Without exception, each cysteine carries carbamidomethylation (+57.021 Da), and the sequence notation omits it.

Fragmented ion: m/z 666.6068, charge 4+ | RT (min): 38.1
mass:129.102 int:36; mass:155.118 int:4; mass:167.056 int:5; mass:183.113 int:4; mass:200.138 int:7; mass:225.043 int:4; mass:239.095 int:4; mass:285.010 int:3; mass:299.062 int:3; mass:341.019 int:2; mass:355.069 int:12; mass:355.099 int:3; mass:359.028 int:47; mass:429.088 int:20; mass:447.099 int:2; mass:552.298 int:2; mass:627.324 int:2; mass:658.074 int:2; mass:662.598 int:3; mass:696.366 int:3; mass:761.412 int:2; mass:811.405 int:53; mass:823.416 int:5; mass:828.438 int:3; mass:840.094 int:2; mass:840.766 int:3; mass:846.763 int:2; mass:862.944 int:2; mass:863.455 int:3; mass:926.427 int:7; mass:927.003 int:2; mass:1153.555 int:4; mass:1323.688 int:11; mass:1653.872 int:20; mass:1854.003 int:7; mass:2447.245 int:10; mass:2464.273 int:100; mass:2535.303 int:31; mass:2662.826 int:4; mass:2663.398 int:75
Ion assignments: y22 at 2464.273; parent at 2663.398; y7 at 811.405; y23 at 2535.303; y22-NH3 at 2447.245; b2 at 200.138; y8 at 926.427; b2-NH3 at 183.113; y10 at 1153.555; b17²⁺ at 927.003; y5 at 627.324
Suggested sequence: KAPSGRMSIVKNLQNLDPSHRISD
Confidence: high, 90%
Monoisotopic mass: 2662.3973 Da
Mass error: +0.3 ppm
Bond coverage: 6 of 23
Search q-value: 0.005
Protein match: Cholecystokinin (CCK, P06307)
Protein positions: 71-94
Protein's organism: Homo sapiens
Precursor neutral mass: 2662.398 Da

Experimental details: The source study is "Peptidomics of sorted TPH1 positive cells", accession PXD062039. This one is from Homo sapiens. Protease digestion: not performed. Which instrument? Q Exactive.